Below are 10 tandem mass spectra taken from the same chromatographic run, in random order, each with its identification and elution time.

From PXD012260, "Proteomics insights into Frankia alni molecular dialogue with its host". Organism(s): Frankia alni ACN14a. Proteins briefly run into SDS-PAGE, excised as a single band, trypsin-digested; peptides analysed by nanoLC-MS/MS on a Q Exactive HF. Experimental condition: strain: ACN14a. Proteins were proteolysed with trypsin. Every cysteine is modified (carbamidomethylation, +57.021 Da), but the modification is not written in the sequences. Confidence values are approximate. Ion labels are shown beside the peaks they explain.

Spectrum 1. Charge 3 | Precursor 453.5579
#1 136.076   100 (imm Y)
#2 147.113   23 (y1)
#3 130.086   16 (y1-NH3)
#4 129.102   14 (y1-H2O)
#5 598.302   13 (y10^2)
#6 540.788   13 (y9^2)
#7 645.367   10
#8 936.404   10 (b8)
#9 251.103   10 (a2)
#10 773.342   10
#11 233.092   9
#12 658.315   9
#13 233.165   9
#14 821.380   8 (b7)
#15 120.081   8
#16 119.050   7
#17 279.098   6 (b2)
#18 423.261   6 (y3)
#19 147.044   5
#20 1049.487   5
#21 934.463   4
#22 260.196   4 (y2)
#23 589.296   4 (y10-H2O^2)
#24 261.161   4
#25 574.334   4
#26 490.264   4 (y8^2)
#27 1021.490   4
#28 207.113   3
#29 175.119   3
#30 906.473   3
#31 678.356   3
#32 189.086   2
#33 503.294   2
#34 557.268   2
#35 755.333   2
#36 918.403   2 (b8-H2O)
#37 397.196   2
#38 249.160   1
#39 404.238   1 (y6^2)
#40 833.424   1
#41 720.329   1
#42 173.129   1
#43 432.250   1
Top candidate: YDTGDRIDYLK
Reliability: very strong
tR = 32.0 min

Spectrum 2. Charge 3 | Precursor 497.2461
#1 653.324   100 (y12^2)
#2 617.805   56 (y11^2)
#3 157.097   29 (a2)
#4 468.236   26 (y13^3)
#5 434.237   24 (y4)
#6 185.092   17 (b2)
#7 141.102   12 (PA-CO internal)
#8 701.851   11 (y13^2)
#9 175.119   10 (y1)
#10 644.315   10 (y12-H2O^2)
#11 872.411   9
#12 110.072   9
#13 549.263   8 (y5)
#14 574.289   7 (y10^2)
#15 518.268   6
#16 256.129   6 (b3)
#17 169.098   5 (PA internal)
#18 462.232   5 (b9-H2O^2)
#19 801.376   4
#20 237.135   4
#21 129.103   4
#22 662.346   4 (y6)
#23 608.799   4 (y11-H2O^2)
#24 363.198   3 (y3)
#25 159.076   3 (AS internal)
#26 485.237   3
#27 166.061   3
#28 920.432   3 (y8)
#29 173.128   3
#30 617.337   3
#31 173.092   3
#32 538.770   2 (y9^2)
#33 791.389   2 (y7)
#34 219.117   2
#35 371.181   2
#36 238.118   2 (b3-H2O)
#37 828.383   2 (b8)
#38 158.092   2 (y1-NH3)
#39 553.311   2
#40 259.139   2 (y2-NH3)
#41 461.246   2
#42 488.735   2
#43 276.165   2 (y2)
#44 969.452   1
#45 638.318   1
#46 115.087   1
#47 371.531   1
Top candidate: SPASAREELDASTR
Reliability: very strong
tR = 19.1 min

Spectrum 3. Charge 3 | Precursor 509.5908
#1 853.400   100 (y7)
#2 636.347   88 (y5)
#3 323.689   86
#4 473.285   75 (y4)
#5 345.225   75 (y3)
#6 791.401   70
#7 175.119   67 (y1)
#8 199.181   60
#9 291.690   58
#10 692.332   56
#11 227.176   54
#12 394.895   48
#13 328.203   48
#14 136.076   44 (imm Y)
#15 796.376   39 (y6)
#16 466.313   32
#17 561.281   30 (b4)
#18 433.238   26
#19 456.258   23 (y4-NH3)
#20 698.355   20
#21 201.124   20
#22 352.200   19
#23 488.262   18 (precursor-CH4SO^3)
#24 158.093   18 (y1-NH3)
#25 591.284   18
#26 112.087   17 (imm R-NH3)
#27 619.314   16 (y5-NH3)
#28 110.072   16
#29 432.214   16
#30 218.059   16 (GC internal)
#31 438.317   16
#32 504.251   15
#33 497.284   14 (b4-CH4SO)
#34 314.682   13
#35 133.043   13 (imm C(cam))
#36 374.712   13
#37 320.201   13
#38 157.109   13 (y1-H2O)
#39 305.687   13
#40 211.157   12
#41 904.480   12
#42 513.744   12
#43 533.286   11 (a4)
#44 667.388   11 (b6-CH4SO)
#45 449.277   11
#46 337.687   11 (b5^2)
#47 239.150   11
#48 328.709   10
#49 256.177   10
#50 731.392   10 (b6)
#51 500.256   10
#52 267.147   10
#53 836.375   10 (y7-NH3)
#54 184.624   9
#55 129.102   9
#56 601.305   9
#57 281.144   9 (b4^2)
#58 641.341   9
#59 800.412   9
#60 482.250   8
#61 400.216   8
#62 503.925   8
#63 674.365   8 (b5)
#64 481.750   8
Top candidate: RKM[+15.9949]EIGCYQGLR
Reliability: very strong
tR = 19.3 min

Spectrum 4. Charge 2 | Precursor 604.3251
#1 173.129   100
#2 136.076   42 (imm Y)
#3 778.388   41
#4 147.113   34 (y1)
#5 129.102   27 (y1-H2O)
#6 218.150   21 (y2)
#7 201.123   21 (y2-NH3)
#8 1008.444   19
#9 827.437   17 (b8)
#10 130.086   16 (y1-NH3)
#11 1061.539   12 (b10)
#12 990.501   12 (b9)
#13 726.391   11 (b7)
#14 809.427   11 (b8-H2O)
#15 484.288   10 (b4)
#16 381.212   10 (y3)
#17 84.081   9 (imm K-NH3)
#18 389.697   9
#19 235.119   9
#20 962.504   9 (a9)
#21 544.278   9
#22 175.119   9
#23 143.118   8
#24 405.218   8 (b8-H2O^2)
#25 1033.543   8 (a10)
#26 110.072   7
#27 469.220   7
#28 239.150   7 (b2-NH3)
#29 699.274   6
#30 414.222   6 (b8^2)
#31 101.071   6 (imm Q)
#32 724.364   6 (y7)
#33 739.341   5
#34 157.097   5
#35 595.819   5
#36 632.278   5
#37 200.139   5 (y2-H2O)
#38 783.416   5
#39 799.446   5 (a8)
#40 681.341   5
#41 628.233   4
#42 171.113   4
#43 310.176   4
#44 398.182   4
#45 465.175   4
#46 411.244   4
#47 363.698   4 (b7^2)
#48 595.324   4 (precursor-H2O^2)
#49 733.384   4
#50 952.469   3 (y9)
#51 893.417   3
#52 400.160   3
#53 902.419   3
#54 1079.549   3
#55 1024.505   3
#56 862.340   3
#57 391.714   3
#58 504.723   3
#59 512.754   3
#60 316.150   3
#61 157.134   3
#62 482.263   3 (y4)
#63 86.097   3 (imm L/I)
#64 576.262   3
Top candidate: VRLDGGQTYAK
Reliability: very strong
Probably mixed in: TVDDPHYAYK (2+), giving y2 (310.176), b3 (316.150), y4 (544.278), y5 (681.341), y6 (778.388), y7 (893.417), y8 (1008.444)
tR = 18.4 min

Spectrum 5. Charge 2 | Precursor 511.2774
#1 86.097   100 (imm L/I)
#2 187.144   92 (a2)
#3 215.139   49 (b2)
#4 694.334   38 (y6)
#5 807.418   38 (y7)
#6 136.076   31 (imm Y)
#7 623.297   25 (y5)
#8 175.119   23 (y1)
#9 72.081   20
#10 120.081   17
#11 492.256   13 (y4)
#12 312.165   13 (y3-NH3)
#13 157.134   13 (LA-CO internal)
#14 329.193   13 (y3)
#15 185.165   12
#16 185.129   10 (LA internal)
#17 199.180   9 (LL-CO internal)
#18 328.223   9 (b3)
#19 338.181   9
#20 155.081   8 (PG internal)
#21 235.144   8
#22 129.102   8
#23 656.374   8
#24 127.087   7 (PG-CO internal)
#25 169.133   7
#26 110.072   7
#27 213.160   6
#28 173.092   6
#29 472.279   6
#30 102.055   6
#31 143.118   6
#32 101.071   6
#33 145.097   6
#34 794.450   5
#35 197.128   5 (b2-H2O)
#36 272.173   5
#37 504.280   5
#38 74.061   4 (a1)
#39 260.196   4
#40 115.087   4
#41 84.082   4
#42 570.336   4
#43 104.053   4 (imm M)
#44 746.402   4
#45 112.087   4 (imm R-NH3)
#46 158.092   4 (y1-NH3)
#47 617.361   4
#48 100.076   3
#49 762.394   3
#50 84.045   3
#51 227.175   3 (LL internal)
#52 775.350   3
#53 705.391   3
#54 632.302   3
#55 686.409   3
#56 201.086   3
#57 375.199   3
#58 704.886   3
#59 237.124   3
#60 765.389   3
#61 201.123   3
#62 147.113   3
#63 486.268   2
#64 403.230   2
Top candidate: TLLAMYPGR
Reliability: very strong
tR = 44.5 min

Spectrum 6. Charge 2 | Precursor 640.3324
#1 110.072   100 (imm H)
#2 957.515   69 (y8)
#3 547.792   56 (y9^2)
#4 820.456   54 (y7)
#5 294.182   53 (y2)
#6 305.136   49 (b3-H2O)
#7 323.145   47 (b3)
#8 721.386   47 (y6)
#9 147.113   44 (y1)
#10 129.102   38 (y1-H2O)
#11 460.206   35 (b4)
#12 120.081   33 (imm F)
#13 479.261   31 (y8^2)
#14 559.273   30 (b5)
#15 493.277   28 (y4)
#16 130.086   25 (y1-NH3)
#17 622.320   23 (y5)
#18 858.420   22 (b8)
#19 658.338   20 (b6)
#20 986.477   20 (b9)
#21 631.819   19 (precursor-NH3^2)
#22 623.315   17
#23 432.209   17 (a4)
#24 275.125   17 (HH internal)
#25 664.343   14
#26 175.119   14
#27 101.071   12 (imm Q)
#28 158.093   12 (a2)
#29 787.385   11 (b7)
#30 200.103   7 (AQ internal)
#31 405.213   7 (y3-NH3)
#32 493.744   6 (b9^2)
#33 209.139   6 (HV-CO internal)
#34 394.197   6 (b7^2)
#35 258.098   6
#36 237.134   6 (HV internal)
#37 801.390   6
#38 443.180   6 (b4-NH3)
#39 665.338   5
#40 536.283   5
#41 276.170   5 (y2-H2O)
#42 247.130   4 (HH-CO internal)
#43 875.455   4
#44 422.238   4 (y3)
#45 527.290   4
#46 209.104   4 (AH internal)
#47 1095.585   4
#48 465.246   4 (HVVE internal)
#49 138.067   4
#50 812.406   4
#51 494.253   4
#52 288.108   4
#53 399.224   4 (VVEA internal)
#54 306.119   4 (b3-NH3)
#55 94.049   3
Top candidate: NAHHVVEAQFK
Reliability: very strong
tR = 14.0 min

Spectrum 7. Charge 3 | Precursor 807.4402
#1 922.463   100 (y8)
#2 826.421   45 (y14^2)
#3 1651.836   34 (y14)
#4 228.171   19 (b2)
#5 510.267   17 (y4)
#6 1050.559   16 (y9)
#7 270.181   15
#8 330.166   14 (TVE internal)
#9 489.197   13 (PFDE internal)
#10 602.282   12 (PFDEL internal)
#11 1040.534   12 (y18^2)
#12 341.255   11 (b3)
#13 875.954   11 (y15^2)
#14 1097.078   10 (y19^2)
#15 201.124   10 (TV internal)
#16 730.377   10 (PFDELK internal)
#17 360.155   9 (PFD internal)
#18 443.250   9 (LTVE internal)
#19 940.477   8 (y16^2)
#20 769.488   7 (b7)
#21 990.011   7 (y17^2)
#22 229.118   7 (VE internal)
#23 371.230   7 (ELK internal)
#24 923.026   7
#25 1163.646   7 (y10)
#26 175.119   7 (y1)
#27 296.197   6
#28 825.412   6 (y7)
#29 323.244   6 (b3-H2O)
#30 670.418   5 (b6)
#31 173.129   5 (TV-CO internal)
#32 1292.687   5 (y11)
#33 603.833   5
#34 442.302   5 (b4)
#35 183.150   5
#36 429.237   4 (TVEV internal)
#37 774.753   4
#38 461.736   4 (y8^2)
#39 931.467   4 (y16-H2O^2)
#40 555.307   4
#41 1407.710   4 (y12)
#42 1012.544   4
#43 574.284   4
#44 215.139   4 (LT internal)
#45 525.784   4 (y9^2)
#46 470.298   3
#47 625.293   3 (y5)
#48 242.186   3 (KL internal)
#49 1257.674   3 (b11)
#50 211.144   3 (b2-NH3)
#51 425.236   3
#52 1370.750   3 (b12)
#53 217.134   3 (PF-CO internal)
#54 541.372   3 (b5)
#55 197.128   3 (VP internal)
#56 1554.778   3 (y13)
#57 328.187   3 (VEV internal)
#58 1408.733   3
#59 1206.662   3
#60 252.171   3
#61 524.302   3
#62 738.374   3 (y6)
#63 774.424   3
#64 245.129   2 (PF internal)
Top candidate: VKLTVEVPFDELKPSLDATYR
Reliability: very strong
tR = 53.0 min

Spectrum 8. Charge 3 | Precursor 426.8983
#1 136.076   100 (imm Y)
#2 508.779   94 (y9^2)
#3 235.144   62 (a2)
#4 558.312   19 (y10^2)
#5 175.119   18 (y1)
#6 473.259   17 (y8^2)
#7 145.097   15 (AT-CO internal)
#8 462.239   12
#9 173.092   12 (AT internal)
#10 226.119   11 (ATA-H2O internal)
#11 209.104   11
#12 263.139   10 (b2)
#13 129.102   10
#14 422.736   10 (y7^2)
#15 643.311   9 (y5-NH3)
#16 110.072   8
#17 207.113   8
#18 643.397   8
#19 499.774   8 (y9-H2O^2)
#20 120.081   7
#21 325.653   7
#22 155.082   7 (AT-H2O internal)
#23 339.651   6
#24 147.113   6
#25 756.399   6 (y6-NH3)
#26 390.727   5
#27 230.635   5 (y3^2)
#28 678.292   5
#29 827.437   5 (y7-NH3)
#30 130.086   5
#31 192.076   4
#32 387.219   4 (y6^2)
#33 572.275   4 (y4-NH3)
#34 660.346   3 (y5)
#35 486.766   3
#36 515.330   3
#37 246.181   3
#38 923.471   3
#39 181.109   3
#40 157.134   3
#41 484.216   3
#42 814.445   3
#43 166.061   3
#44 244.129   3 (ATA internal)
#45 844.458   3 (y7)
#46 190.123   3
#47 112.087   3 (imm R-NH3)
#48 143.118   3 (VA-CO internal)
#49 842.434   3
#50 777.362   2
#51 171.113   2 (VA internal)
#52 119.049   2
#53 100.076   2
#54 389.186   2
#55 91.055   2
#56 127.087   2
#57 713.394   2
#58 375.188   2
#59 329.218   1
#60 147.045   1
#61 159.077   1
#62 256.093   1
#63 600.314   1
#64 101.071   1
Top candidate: YVATAIAERER
Reliability: very strong
tR = 22.1 min

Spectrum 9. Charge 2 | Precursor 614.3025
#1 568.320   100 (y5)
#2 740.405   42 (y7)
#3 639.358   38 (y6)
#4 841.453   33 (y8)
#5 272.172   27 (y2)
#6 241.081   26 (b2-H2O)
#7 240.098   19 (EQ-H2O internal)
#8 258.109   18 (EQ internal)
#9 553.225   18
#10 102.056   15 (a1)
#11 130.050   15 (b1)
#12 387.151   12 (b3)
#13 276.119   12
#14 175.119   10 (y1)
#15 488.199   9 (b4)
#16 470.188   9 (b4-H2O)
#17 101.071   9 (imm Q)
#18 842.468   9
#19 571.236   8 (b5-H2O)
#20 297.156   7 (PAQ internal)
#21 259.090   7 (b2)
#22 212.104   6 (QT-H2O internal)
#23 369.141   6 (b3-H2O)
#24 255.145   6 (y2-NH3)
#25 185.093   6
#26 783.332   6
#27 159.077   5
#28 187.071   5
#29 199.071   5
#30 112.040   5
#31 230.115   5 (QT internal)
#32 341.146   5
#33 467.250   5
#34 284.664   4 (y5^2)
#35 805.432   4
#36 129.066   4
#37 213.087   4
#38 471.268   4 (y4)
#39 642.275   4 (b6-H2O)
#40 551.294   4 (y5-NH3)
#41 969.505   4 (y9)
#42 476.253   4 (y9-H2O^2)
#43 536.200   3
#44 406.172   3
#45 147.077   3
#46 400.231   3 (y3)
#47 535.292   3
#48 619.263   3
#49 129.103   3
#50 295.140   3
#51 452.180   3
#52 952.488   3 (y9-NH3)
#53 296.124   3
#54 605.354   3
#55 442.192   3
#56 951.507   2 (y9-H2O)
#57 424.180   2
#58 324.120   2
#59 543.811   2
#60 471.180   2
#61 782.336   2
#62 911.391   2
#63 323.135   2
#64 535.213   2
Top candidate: [+42.0106]-SEQTTAPAQPR
Reliability: very strong
tR = 20.5 min

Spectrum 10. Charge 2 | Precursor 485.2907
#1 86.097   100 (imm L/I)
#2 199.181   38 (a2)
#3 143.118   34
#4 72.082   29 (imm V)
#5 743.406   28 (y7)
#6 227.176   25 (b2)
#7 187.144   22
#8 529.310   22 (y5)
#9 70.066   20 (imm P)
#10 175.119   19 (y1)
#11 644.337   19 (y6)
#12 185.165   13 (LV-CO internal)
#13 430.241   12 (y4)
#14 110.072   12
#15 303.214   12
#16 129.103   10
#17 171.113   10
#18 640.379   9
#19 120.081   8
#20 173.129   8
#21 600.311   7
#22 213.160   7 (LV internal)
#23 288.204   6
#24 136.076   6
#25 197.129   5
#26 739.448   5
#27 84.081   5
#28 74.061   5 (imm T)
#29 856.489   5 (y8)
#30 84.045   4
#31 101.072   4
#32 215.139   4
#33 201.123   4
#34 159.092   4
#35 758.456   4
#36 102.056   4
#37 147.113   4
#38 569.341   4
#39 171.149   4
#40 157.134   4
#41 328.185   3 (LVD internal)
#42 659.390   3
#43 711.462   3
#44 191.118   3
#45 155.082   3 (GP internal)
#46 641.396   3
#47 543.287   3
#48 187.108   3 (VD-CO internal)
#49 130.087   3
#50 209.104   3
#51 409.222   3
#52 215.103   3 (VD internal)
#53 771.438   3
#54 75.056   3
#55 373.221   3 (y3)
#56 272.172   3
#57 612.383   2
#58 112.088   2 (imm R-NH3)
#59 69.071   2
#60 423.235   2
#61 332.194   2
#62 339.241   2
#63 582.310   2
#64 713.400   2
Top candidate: ILVDVGPTR
Reliability: very strong
tR = 36.8 min